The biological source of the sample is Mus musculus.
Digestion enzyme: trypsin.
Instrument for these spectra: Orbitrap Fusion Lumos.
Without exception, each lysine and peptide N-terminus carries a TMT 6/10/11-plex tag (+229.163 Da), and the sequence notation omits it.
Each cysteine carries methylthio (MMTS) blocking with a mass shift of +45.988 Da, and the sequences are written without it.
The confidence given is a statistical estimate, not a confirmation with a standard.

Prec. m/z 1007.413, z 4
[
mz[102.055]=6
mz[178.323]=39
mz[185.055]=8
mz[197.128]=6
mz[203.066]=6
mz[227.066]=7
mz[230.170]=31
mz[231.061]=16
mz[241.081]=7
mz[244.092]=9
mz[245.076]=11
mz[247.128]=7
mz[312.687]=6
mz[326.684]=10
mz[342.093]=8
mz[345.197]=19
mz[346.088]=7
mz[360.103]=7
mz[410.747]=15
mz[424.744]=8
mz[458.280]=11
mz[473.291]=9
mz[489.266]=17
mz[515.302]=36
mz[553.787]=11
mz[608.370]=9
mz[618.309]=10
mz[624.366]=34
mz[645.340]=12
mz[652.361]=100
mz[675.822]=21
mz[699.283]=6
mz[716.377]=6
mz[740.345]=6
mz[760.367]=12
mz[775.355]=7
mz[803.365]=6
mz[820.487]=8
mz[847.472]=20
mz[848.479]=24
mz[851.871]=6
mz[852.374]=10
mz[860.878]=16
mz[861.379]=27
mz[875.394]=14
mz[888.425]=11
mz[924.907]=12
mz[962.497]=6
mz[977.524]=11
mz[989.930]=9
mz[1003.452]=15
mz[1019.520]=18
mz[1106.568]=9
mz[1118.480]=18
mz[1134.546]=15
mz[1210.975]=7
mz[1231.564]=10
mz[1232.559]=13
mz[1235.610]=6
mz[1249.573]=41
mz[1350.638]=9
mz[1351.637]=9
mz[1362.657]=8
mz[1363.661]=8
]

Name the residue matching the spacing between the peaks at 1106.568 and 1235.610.
The step is 129.042; glutamate (E) has residue mass 129.043 and matches it.

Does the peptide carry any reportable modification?
Yes, it carries phosphorylation on S12.

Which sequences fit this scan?
DLGHPVEEEDES(ph)GDQEDDDDEIDDGDKDQDI (prob. 0.99)

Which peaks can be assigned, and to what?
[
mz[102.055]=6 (Imm-E)
mz[178.323]=39 (none)
mz[185.055]=8 (none)
mz[197.128]=6 (internal-PV)
mz[203.066]=6 (internal-DD-CO)
mz[227.066]=7 (internal-ED-H2O)
mz[230.170]=31 (whole tag)
mz[231.061]=16 (internal-DD)
mz[241.081]=7 (none)
mz[244.092]=9 (internal-DQ)
mz[245.076]=11 (internal-ED)
mz[247.128]=7 (y_2)
mz[312.687]=6 (none)
mz[326.684]=10 (b_4++)
mz[342.093]=8 (internal-EDD-H2O)
mz[345.197]=19 (b_1)
mz[346.088]=7 (internal-DDD)
mz[360.103]=7 (internal-EDD)
mz[410.747]=15 (none)
mz[424.744]=8 (b_6++)
mz[458.280]=11 (b_2)
mz[473.291]=9 (internal-DK)
mz[489.266]=17 (b_7++)
mz[515.302]=36 (b_3)
mz[553.787]=11 (b_8++)
mz[608.370]=9 (none)
mz[618.309]=10 (b_9++)
mz[624.366]=34 (a_4)
mz[645.340]=12 (internal-DGDK)
mz[652.361]=100 (b_4)
mz[675.822]=21 (b_10++)
mz[699.283]=6 (internal-PVEEED)
mz[716.377]=6 (internal-DKDQ)
mz[740.345]=6 (b_11++)
mz[760.367]=12 (none)
mz[775.355]=7 (none)
mz[803.365]=6 (b_13-H3PO4++)
mz[820.487]=8 (a_6)
mz[847.472]=20 (y_5)
mz[848.479]=24 (b_6)
mz[851.871]=6 (none)
mz[852.374]=10 (y_13-H2O++)
mz[860.878]=16 (b_14-H3PO4++)
mz[861.379]=27 (y_13++)
mz[875.394]=14 (none)
mz[888.425]=11 (none)
mz[924.907]=12 (b_15-H3PO4++)
mz[962.497]=6 (y_6)
mz[977.524]=11 (b_7)
mz[989.930]=9 (none)
mz[1003.452]=15 (none)
mz[1019.520]=18 (y_7)
mz[1106.568]=9 (b_8)
mz[1118.480]=18 (none)
mz[1134.546]=15 (y_8)
mz[1210.975]=7 (none)
mz[1231.564]=10 (y_9-H2O)
mz[1232.559]=13 (y_9-H2O 13C)
mz[1235.610]=6 (b_9)
mz[1249.573]=41 (y_9)
mz[1350.638]=9 (b_10)
mz[1351.637]=9 (b_10 13C)
mz[1362.657]=8 (y_10)
mz[1363.661]=8 (y_10 13C)
]

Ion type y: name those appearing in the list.
y2, y5, y6, y7, y8, y9, y10 and y13.

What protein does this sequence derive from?
General vesicular transport factor p115 (Uso1, Q9Z1Z0), residues 929 to 959.

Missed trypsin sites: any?
Uncut after K27; total 1.